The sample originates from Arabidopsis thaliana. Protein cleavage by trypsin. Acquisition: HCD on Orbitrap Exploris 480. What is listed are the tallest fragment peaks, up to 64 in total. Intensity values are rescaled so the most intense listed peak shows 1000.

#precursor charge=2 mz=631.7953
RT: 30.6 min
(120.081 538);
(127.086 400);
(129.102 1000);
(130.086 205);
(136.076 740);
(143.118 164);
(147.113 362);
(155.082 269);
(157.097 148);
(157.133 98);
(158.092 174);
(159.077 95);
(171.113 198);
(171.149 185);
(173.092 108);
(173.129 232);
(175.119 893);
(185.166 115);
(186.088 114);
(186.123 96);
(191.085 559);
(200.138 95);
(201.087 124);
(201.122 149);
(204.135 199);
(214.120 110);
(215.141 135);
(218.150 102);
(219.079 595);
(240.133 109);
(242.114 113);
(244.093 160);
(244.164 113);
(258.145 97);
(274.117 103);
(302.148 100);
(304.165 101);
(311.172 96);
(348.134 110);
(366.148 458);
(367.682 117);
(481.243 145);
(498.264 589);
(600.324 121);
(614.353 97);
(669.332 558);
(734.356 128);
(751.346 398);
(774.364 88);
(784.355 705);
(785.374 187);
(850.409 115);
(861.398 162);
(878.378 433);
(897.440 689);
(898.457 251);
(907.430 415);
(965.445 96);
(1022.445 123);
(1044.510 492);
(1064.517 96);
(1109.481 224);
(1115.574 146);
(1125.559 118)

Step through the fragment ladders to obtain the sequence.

The precursor ion (m/z 631.7953, charge 2+) has a neutral mass of 1261.576 Da.

In the y series, reading runs from the C-terminus and begins at water plus a proton (19.018):
y1 175.119: +156.101 = R
y2 304.165: +129.046 = E
y4 498.264: +194.099 = a gap that could be G + H, or P + P
y6 669.332: +171.068 = a gap that could be G + N
y7 784.355: +115.023 = D
y8 897.440: +113.085 = L/I
y9 1044.510: +147.070 = F
Taking the last y ion from MH+ leaves 218.07 = a gap that could be A + M(+15.99), or M + S

b series, read from the N-terminus, starting from a proton (1.007):
b2 219.079: +218.072 = a gap that could be A + M(+15.99), or M + S
b3 366.148: +147.069 = F

Together the steps give <gap 218.072>FLD<gap 171.068><gap 194.099>ER, with each open stretch written as its mass. Read L as L or I.

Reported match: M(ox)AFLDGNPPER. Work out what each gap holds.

Gap 218.072 -> M(ox)A (218.073)
Gap 171.068 -> GN (171.064)
Gap 194.099 -> PP (194.106)
Calculated mass 1261.576 Da; observed 1261.576 Da.

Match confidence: high
Labelled peaks:
- 175.119: y1 +R
- 304.165: y2 +E
- 498.264: y4 +PP
- 669.332: y6 +GN
- 784.355: y7 +D
- 897.440: y8 +L
- 1044.510: y9 +F
- 219.079: b2 +M(ox)A
- 366.148: b3 +F
- 158.092: y1-NH3
- 481.243: y4-NH3
- 155.082: b2-CH4SO
- 302.148: b3-CH4SO
- 348.134: b3-H2O
- 191.085: a2
- 120.081: imm F